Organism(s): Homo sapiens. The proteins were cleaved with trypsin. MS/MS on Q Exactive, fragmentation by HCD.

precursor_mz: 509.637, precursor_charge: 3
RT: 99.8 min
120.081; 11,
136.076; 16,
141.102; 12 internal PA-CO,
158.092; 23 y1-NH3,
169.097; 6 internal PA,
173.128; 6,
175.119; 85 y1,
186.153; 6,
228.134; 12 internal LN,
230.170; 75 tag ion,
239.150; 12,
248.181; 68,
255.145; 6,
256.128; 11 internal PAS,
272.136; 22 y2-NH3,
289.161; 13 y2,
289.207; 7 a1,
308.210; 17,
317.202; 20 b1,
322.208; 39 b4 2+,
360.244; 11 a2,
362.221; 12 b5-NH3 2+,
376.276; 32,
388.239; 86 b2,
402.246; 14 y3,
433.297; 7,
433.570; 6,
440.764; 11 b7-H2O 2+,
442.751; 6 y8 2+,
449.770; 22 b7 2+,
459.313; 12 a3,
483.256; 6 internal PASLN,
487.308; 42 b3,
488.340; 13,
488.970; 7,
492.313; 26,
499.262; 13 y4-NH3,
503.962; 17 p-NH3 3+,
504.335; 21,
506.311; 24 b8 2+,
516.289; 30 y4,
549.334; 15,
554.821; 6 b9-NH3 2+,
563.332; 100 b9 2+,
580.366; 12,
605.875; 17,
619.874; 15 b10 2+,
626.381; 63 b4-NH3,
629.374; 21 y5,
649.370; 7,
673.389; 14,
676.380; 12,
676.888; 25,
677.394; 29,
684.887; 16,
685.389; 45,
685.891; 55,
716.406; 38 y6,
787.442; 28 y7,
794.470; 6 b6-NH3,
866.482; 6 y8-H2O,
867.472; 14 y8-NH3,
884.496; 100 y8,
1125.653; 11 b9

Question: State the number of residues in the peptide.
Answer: The peptide has 12 residues.

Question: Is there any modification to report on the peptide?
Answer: Yes. On the peptide: a TMT 6/10/11-plex tag on the N-terminus.

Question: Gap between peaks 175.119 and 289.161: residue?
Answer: Peak-to-peak difference 114.042; matches asparagine (N), residue mass 114.043.

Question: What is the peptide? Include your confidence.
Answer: [TMT6plex]-SAVRPASLNLNR [firm]

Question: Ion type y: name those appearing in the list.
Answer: y1, y2, y3, y4, y5, y6, y7 and y8.